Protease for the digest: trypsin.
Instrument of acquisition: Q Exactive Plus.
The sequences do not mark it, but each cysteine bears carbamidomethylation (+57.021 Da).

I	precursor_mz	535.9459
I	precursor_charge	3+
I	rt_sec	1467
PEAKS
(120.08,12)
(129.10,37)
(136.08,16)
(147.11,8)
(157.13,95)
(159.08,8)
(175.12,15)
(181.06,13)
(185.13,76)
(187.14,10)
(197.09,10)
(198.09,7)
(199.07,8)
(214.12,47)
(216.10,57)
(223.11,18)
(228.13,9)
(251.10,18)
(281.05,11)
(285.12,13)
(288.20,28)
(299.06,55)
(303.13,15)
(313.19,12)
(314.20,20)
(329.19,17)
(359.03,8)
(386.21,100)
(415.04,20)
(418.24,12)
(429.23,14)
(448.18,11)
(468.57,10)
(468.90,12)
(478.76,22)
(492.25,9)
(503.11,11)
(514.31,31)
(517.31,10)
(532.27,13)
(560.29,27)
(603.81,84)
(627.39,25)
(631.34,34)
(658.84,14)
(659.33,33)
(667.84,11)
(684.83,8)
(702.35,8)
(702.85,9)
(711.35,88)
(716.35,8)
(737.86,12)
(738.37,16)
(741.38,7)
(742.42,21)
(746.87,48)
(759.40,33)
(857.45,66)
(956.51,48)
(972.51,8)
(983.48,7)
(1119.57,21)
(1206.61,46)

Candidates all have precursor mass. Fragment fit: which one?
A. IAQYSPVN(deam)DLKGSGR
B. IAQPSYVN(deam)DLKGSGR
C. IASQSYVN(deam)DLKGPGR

Option C: IASQSYVN(deam)DLKGPGR.

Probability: 0.99
Ions assigned: imm(Y) 136.08; a2+ 157.13; AS internal 159.08; y1+ 175.12; b2+ 185.13; SQ-H2O internal 198.09; SQ internal 216.10; SY-CO internal 223.11; SY internal 251.10; SQS-H2O internal 285.12; SQS internal 303.13; y6++ 314.20; y3+ 329.19; y4+ 386.21; y8++ 429.23; y9++ 478.76; y5+ 514.31; y10++ 560.29; y11++ 603.81; y6+ 627.39; y12-H2O++ 658.84; y12-NH3++ 659.33; y12++ 667.84; y13-H2O++ 702.35; y13-H2O++ 13C 702.85; y13++ 711.35; y14-H2O++ 737.86; y14-H2O++ 13C 738.37; y7+ 742.42; y14++ 746.87; y8+ 857.45; y9+ 956.51; y10+ 1119.57; y11+ 1206.61